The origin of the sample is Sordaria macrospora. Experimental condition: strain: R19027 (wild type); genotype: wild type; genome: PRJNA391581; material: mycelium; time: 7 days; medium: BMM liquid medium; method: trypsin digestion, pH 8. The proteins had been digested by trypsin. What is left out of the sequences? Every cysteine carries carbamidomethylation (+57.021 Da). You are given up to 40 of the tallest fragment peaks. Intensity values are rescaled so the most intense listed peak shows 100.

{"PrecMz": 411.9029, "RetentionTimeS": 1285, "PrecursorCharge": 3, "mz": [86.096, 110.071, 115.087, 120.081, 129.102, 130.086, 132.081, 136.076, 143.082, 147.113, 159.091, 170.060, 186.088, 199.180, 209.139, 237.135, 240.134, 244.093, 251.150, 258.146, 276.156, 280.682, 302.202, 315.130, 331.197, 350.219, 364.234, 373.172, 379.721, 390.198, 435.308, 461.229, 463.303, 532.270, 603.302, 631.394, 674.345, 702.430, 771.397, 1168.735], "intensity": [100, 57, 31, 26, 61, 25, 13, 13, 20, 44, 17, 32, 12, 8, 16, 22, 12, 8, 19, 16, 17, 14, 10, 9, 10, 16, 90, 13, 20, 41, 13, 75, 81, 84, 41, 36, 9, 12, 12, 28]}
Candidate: LLHVPAAAANEK
Probability correct: 99%
Modified residues: none
Chemical formula: C55H92N16O16
Monoisotopic mass: 1232.6877 Da
Share of listed intensity explained: 86%
Backbone bonds with an ion: 9 of 11
Protein: Programmed cell death protein 2 C-terminal domain-containing protein (SMACR_06052, A0A8S8ZML0)
Protein positions: 355-366
Organism: Sordaria macrospora
Fragment annotation: 86.096 is immonium L/I, 364.234 is b3, 532.270 is y5, 463.303 is b4, 461.229 is y4, 129.102 is y1-H2O, 110.071 is immonium H, 147.113 is y1, 390.198 is y3, 603.302 is y6, 631.394 is b6, 115.087 is internal AA-CO, 130.086 is y1-NH3, 237.135 is internal HV, 143.082 is internal AA, 251.150 is internal LH, 276.156 is y2, 209.139 is internal HV-CO, 350.219 is internal LHV, 258.146 is y2-H2O, 280.682 is b5++, 435.308 is a4, 373.172 is y3-NH3, 702.430 is b7, 240.134 is internal PAA, 771.397 is y8, 186.088 is internal AN, 674.345 is y7, 315.130 is internal ANE, 244.093 is internal NE, 199.180 is a2